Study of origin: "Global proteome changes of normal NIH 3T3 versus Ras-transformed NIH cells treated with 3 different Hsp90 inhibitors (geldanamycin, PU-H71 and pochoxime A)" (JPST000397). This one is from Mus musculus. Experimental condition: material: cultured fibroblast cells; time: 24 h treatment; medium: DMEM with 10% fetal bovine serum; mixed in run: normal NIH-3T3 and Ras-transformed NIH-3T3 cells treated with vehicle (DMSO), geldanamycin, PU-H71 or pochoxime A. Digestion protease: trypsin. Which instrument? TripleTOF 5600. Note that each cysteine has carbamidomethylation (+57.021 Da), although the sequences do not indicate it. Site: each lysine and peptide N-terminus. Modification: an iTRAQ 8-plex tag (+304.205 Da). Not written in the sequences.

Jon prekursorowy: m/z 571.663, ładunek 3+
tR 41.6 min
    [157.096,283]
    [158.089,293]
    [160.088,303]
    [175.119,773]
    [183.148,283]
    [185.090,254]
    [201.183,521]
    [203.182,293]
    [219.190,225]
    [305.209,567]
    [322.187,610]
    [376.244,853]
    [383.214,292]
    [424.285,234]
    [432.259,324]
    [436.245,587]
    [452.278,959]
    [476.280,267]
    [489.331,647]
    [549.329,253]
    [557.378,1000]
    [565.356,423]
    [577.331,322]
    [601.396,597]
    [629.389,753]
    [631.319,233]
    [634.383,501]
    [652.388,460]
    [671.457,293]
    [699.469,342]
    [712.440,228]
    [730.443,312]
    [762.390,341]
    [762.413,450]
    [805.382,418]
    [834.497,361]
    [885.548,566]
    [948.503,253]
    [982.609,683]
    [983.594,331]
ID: FLSLSVGQTTLSR
Conf.: almost certain
Mods: only the fixed ones
Monoisotopic mass: 1711.9775 Da
Intensity explained: 33%
Backbone bonds with an ion: 8 of 12
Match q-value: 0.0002
Protein match: Mini-chromosome maintenance complex-binding protein (Mcmbp, Q8R3C0)
Position in protein: 602-614
Taxon: Mus musculus
Observed mass: 1711.967 Da
Order taken from the database: S5-V6, G7-Q8, T10-S12
Peak identities: 158.089 [y1-NH3], 175.119 [y1], 305.209 [intact tag], 424.285 [a1], 452.278 [b1], 476.280 [y4], 565.356 [b2], 577.331 [y5], 634.383 [b3-H2O], 652.388 [b3], 762.413 [y7], 834.497 [b5-H2O], 948.503 [y9]